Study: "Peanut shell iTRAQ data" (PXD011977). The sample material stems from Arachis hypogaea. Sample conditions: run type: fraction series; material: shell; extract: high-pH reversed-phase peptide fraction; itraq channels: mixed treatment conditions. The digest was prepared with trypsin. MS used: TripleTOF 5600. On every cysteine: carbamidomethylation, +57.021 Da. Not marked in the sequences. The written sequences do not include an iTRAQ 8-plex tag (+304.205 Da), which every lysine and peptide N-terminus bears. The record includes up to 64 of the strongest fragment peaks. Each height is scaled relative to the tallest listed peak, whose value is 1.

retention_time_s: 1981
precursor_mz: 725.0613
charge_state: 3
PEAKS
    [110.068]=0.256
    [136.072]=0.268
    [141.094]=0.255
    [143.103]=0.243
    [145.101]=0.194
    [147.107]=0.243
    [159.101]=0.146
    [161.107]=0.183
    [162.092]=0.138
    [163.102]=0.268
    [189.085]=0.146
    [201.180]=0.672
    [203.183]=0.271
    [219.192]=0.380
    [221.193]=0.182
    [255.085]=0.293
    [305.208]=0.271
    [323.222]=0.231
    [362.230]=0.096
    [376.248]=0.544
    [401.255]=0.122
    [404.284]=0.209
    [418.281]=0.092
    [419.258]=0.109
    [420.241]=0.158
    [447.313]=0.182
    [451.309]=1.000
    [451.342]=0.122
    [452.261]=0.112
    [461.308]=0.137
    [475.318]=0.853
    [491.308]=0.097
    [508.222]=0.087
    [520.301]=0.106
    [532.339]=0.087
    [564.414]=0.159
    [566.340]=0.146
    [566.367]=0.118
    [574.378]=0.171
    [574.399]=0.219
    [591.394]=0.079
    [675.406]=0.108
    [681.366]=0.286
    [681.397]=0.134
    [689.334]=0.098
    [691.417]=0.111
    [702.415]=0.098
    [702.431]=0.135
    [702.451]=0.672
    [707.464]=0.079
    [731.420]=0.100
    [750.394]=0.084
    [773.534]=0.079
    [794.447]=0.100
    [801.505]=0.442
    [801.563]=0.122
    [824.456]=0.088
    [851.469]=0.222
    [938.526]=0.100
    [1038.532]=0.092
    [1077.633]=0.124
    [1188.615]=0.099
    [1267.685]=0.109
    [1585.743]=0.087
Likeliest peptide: AVVQVFEGTSGIDN(+0.98)K
P(correct): 0.99
Modified residues: deamidation on N14; Chemical formula: C82[13C]14H157N23[15N]2O31; Monoisotopic mass: 2172.1888 Da; Error: -12.3 ppm; Intensity explained: 38%; Backbone bonds with an ion: 11 of 14; Measured neutral mass: 2172.162 Da; Residues the ladder does not order: F6-E7, G8-S10
Ion assignments: 305.208: cleaved tag; 376.248: b1; 447.313: a2; 451.309: y1; 475.318: b2; 566.340: y2; 574.378: b3; 681.366: y3; 702.451: b4; 794.447: y4; 801.505: b5; 851.469: y5; 1077.633: b7